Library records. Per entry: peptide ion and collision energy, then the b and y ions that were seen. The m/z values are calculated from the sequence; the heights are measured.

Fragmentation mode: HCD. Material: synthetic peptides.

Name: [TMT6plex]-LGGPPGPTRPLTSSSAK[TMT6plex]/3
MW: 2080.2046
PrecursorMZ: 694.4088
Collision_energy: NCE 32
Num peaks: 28
343.25 400 b1
376.28 182 y1
400.28 145 b2
447.31 109 y2
457.30 381 b3
510.30 91 y8²⁺
531.82 636 b9²⁺
534.34 109 y3
554.35 91 b4
580.34 18 b10²⁺
588.35 36 y9²⁺
621.38 127 y4
636.88 36 b11²⁺
687.41 109 b12²⁺
708.41 436 y5
715.91 54 y12²⁺
730.92 36 b13²⁺
764.44 145 y13²⁺
774.44 36 b14²⁺
809.46 218 y6
812.96 436 y14²⁺
817.96 54 b15²⁺
841.48 236 y15²⁺
853.48 73 b16²⁺
869.99 999 y16²⁺
906.52 54 b8
922.54 36 y7
1019.59 490 y8

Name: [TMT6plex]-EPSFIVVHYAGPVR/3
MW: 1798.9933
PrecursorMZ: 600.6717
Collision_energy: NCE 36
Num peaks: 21
175.12 230 y1
359.21 220 b1
371.24 20 y3
400.21 370 y7²⁺
428.26 180 y4
449.75 50 y8²⁺
499.30 539 y5
543.30 180 b3
569.83 90 b8²⁺
651.36 20 b9²⁺
662.36 999 y6
690.37 859 b4
715.39 60 b11²⁺
721.40 20 y13²⁺
799.42 679 y7
803.45 839 b5
813.45 30 b13²⁺
898.49 330 y8
902.52 599 b6
997.56 160 y9
1001.59 350 b7

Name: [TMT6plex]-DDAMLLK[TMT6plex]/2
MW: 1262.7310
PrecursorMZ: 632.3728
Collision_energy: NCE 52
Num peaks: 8
345.20 260 b1
376.28 160 y1
460.22 999 b2
489.36 60 y2
531.26 490 b3
602.44 20 y3
662.30 180 b4
775.39 20 b5

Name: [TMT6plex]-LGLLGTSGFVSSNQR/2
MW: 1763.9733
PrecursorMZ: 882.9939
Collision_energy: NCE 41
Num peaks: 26
175.12 440 y1
303.18 130 y2
343.25 490 b1
400.28 999 b2
417.22 70 y3
504.25 110 y4
513.36 709 b3
591.28 120 y5
626.44 270 b4
683.47 180 b5
690.35 60 y6
784.51 90 b6
837.42 30 y7
871.55 70 b7
894.44 80 y8
928.57 220 b8
981.47 80 y9
1075.63 120 b9
1082.52 40 y10
1139.54 180 y11
1174.70 30 b10
1252.63 120 y12
1261.74 10 b11
1365.71 30 y13
1422.73 130 y14
1590.87 40 b14

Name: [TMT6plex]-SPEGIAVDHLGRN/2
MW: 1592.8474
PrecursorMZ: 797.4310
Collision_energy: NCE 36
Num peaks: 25
133.06 20 y1
289.16 30 y2
317.20 779 b1
346.18 50 y3
441.23 20 y8²⁺
459.27 40 y4
543.30 150 b3
568.30 160 b9²⁺
596.33 999 y5
600.32 120 b4
624.84 50 b10²⁺
639.33 50 y12²⁺
653.35 50 b11²⁺
711.35 60 y6
713.40 180 b5
731.40 160 b12²⁺
784.44 140 b6
810.42 40 y7
881.46 90 y8
883.51 100 b7
994.54 30 y9
998.54 569 b8
1051.56 120 y10
1135.59 20 b9
1277.66 170 y12

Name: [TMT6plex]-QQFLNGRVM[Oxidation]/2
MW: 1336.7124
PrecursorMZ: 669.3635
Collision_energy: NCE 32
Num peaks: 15
166.05 300 y1
265.12 240 y2
358.23 609 b1
478.24 80 y4
486.29 300 b2
537.31 999 b7²⁺
586.84 370 b8²⁺
592.29 80 y5
633.36 360 b3
705.37 90 y6
746.44 290 b4
852.44 120 y7
860.48 170 b5
917.50 140 b6
980.50 120 y8

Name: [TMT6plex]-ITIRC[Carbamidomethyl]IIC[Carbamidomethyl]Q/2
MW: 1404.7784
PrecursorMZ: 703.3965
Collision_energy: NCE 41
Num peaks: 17
147.08 378 y1
307.11 500 y2
343.25 999 b1
357.25 554 b4²⁺
437.26 472 b5²⁺
444.30 580 b2
493.80 270 b6²⁺
550.35 243 b7²⁺
557.39 459 b3
630.36 81 b8²⁺
713.49 108 b4
849.41 122 y6
873.52 81 b5
962.49 162 y7
986.60 149 b6
1063.54 580 y8
1099.69 81 b7

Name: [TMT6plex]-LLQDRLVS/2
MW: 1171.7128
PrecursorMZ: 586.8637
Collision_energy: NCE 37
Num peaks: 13
205.12 92 y2
343.25 413 b1
428.27 999 b5²⁺
456.34 344 b2
474.30 597 y4
484.81 390 b6²⁺
534.34 632 b7²⁺
584.40 310 b3
589.33 57 y5
699.42 436 b4
717.39 103 y6
830.47 310 y7
968.61 23 b6

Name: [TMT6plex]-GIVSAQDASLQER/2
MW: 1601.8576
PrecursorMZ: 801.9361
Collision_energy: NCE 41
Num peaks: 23
175.12 589 y1
287.19 739 b1
304.16 90 y2
400.28 709 b2
432.22 80 y3
499.34 470 b3
545.30 70 y4
586.38 410 b4
632.34 80 y5
657.41 270 b5
703.37 999 y6
785.47 150 b6
818.40 100 y7
900.50 440 b7
946.46 60 y8
971.54 160 b8
1017.50 110 y9
1058.57 180 b9
1104.53 250 y10
1171.65 30 b10
1203.60 200 y11
1299.71 20 b11
1316.68 40 y12

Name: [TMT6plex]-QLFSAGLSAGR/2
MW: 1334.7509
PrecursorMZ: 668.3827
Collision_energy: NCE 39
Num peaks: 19
175.12 360 y1
232.14 70 y2
303.18 80 y3
358.23 999 b1
390.21 110 y4
471.31 440 b2
503.29 40 y5
560.32 110 y6
618.38 240 b3
631.35 110 y7
705.41 210 b4
718.38 250 y8
776.45 140 b5
833.47 410 b6
865.45 270 y9
946.56 100 b7
978.54 290 y10
1033.59 60 b8
1104.63 10 b9

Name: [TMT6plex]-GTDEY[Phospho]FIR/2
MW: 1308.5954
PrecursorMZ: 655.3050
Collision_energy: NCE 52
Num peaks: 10
175.12 999 y1
287.19 160 b1
288.20 120 y2
388.24 100 b2
435.27 60 y3
503.27 959 b3
632.31 500 b4
678.30 30 y4
807.34 30 y5
875.34 40 b5